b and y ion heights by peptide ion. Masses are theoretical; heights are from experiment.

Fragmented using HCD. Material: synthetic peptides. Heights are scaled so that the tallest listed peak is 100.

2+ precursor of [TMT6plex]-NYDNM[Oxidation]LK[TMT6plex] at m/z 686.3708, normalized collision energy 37
344.213 : 67 (b1)
376.276 : 66 (y1)
489.360 : 30 (y2)
507.276 : 22 (b2)
622.303 : 100 (b3)
636.395 : 4 (y3)
736.346 : 23 (b4)
750.438 : 11 (y4)
865.465 : 3 (y5)
883.382 : 5 (b5)
996.466 : 4 (b6)

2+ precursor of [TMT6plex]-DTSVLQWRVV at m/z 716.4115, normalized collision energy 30
217.155 : 6 (y2)
345.197 : 47 (b1)
373.256 : 3 (y3)
446.245 : 12 (b2)
533.277 : 11 (b3)
559.335 : 8 (y4)
608.338 : 100 (b8^2)
632.345 : 38 (b4)
657.872 : 34 (b9^2)
687.394 : 13 (y5)
745.429 : 39 (b5)
800.478 : 13 (y6)
873.488 : 47 (b6)
899.546 : 6 (y7)
986.578 : 8 (y8)
1059.567 : 7 (b7)
1087.626 : 28 (y9)

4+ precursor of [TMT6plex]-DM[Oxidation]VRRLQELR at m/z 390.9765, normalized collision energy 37
175.119 : 50 (y1)
288.203 : 47 (y2)
324.202 : 3 (y7^3)
329.698 : 1 (y5^2)
345.197 : 100 (b1)
357.224 : 25 (y8^3)
374.205 : 3 (b4^2)
382.220 : 4 (b7^3)
406.236 : 7 (y9^3)
407.748 : 17 (y6^2)
417.246 : 29 (y3)
425.234 : 1 (b8^3)
452.255 : 1 (b5^2)
492.233 : 5 (b2)
508.797 : 3 (b6^2)
535.333 : 1 (y8^2)
545.304 : 13 (y4)
658.388 : 11 (y5)

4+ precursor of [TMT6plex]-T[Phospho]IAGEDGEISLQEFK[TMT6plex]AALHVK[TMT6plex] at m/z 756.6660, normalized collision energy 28
306.705 : 48 (y3^2)
363.247 : 16 (y4^2)
376.276 : 44 (y1)
398.766 : 5 (y5^2)
408.945 : 4 (y7^3)
411.184 : 11 (b1)
434.284 : 3 (y6^2)
475.344 : 49 (y2)
524.268 : 8 (b2)
543.668 : 8 (y10^3)
581.362 : 15 (y11^3)
595.305 : 19 (b3)
610.373 : 33 (y12^3)
612.403 : 67 (y3)
612.913 : 14 (y7^2)
648.068 : 37 (y13^3)
652.327 : 6 (b4)
686.447 : 59 (y8^2)
691.082 : 5 (y14^3)
710.089 : 17 (y15^3)
725.487 : 25 (y4)
748.432 : 10 (y16^3)
750.969 : 56 (y9^2)
781.369 : 16 (b5)
791.446 : 5 (y17^3)
796.524 : 10 (y5)
810.453 : 9 (y18^3)
814.998 : 100 (y10^2)
834.132 : 10 (y19^3)
850.440 : 44 (b19^3)
867.561 : 8 (y6)
871.540 : 35 (y11^2)
871.827 : 15 (y20^3)
883.463 : 25 (b20^3)
896.396 : 18 (b6)
915.056 : 82 (y12^2)
953.418 : 11 (b7)
971.598 : 20 (y13^2)
1079.048 : 5 (b15^2)
1082.460 : 57 (b8)
1114.566 : 5 (b16^2)
1150.085 : 12 (b17^2)
1195.545 : 19 (b9)
1206.627 : 18 (b18^2)
1282.577 : 5 (b10)

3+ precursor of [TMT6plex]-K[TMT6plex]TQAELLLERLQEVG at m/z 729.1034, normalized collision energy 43
175.108 : 5 (y2)
294.218 : 12 (b1^2)
344.742 : 6 (b2^2)
408.771 : 40 (b3^2)
444.289 : 22 (b4^2)
508.811 : 100 (b5^2)
565.353 : 73 (b6^2)
587.428 : 11 (b1)
621.895 : 55 (b7^2)
678.437 : 18 (b8^2)
701.394 : 14 (y6)
742.958 : 8 (b9^2)
830.437 : 6 (y7)
887.571 : 4 (b4)
943.521 : 16 (y8)
1006.101 : 4 (b13^2)
1016.614 : 13 (b5)
1056.605 : 13 (y9)
1129.698 : 4 (b6)
1169.689 : 13 (y10)
1298.731 : 14 (y11)
1369.769 : 7 (y12)

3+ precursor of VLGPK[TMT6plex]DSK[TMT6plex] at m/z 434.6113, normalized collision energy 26
213.160 : 10 (b2)
270.181 : 2 (b3)
376.276 : 8 (y1)
463.308 : 9 (y2)
468.300 : 7 (y4^2)
516.826 : 21 (y5^2)
545.337 : 100 (y6^2)
578.335 : 9 (y3)
601.879 : 6 (y7^2)

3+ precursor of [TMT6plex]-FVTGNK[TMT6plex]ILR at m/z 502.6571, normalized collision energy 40
175.119 : 96 (y1)
288.203 : 10 (y2)
377.239 : 34 (b1)
379.776 : 2 (y4^2)
401.287 : 6 (y3)
436.798 : 1 (y5^2)
465.308 : 7 (y6^2)
476.307 : 26 (b2)
515.832 : 16 (y7^2)
553.342 : 100 (b6^2)
565.366 : 27 (y8^2)
577.355 : 11 (b3)
609.884 : 36 (b7^2)
634.376 : 14 (b4)
666.426 : 21 (b8^2)
748.419 : 7 (b5)
929.609 : 6 (y6)
1030.657 : 7 (y7)
1129.725 : 4 (y8)

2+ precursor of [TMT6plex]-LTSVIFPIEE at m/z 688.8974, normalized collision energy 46
148.060 : 11 (y1)
277.103 : 3 (y2)
343.254 : 25 (b1)
390.187 : 1 (y3)
444.302 : 25 (b2)
487.240 : 3 (y4)
531.334 : 92 (b3)
630.402 : 100 (b4)
743.486 : 53 (b5)
890.555 : 8 (b6)

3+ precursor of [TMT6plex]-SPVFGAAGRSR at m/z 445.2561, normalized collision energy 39
175.119 : 28 (y1)
238.140 : 3 (y4^2)
262.151 : 9 (y2)
273.659 : 8 (y5^2)
309.178 : 7 (y6^2)
317.202 : 66 (b1)
337.688 : 15 (y7^2)
411.222 : 17 (y8^2)
414.255 : 6 (b2)
418.252 : 3 (y3)
460.757 : 6 (y9^2)
475.274 : 9 (y4)
509.283 : 67 (y10^2)
513.323 : 100 (b3)
536.809 : 5 (b9^2)
546.311 : 14 (y5)
580.325 : 8 (b10^2)
617.348 : 8 (y6)
660.392 : 8 (b4)
674.369 : 23 (y7)
717.413 : 24 (b5)
788.450 : 5 (b6)
821.438 : 14 (y8)
920.506 : 2 (y9)

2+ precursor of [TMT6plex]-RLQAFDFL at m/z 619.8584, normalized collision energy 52
132.102 : 21 (y1)
279.170 : 11 (y2)
349.729 : 13 (b4^2)
386.271 : 51 (b1)
423.263 : 8 (b5^2)
480.777 : 11 (b6^2)
499.355 : 100 (b2)
627.414 : 31 (b3)
698.451 : 13 (b4)
845.519 : 3 (b5)
960.546 : 7 (b6)